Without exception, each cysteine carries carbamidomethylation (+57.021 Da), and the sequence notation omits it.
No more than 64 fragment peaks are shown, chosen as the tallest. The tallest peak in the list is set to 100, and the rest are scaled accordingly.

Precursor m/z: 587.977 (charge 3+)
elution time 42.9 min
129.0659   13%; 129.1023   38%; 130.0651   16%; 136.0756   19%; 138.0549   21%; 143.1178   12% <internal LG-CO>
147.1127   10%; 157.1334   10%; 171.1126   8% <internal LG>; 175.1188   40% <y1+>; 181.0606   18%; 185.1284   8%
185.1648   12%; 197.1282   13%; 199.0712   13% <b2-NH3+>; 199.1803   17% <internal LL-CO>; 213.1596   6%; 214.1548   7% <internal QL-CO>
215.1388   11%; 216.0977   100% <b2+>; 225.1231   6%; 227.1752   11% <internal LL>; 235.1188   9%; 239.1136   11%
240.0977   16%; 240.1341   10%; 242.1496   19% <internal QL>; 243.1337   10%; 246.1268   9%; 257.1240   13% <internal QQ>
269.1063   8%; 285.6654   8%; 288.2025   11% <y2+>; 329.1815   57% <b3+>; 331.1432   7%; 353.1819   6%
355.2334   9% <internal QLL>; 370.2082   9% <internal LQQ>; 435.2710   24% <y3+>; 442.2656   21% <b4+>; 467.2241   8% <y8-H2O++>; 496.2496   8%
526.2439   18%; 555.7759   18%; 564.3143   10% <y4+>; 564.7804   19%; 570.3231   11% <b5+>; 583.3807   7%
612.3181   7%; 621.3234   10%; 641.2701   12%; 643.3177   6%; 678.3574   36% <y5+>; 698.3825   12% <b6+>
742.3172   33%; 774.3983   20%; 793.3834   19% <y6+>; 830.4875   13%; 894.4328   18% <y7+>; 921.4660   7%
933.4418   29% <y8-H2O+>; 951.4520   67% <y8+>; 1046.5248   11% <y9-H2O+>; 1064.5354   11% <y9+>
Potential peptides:
- SQLLQQLGTDNEFIR (secure, 99%)
Modified residues: none
Chemical formula: C76H124N22O26
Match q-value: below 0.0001
Protein: Glycine dehydrogenase (decarboxylating) (gcvP, B6ES35)
Neutral mass: 1760.909 Da

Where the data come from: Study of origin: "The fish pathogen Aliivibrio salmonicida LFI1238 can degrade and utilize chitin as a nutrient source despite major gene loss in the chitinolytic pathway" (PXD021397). The biological source of the sample is Aliivibrio salmonicida LFI1238. Sample conditions: strain: LFI1238; medium: minimal medium with 1% beta-chitin as sole carbon source; time: mid-exponential phase. The proteins underwent trypsin digestion. These are HCD spectra acquired on Q Exactive.